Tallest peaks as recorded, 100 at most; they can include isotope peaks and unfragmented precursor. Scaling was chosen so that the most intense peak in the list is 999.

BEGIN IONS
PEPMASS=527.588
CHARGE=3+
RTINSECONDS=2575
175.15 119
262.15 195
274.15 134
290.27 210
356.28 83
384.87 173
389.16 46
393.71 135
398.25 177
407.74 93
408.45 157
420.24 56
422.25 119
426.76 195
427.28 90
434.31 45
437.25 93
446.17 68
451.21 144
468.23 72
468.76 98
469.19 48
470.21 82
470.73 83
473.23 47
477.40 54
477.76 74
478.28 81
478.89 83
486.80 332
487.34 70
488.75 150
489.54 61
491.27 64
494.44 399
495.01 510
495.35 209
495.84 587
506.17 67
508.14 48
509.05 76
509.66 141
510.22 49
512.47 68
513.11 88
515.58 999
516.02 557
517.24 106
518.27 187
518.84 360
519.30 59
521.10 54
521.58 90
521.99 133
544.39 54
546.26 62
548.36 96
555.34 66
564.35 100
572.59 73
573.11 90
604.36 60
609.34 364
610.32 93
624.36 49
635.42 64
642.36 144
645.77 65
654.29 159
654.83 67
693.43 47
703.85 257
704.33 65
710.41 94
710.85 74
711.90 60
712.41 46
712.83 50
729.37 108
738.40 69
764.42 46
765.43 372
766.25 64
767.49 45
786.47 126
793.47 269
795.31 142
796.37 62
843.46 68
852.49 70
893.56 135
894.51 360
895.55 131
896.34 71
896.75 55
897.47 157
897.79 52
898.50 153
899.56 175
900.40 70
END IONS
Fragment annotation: [(175.15, "y1"), (274.15, "y2"), (398.25, "y7^2+"), (422.25, "b6^2+"), (426.76, "y8^2+"), (437.25, "y3"), (470.21, "y9^2+"), (486.80, "b7^2+"), (494.44, "y4"), (555.34, "b2"), (573.11, "b9^2+"), (609.34, "y5"), (610.32, "y5 isotope"), (624.36, "b3-H2O"), (642.36, "b3"), (654.29, "b10^2+"), (703.85, "b11^2+"), (729.37, "b4"), (738.40, "y6"), (786.47, "b5"), (795.31, "y7"), (796.37, "y7 isotope"), (843.46, "b6"), (852.49, "y8")]
Best hit: (tmtpro)-SYSSGGEDGYVR (prob. 99%)
Modifications: a TMTpro tag on the N-terminus
Chemical formula: C61[13C]7H102N16[15N]2O25
Calculated monoisotopic mass: 1579.7439 Da
Share of listed intensity explained: 26%
Cleavages seen: 10 of 11
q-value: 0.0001
Neutral mass: 1579.742 Da

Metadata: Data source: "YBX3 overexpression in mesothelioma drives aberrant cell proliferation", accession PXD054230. Source organism: Homo sapiens. Experimental condition: material: cultured cells; mixed conditions: mesothelioma patient-derived cell lines 7T, 8T, 13T and healthy primary control cells. The digesting enzyme was trypsin. The measurements used Orbitrap Fusion Lumos as the mass spectrometer and CID for fragmentation. Fragment tolerance: 0.5 m/z.